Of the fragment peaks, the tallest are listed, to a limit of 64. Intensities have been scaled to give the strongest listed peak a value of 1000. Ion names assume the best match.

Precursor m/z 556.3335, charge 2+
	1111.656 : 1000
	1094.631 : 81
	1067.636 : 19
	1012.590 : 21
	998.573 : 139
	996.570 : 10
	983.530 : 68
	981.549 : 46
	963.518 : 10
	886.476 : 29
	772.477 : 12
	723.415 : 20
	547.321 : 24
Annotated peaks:
547.321,parent-H2O^2
723.415,b(6)
772.477,y(6)
963.518,b(8)-NH3
981.549,y(8)-NH3
998.573,y(8)
1111.656,parent
Putative IDs:
  LPEVQRRTL 0.90
Molecular formula: C48H86N16O14
Calculated mass: 1110.6509 Da
Matched intensity: 85%
Cleavages seen: 3 of 8
Taxon: Homo sapiens
Neutral mass: 1110.652 Da

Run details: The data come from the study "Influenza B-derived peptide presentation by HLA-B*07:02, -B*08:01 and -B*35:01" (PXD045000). Sample organism: Homo sapiens. Note that the peptides were measured with no protease digestion. The peptides were measured on Q Exactive.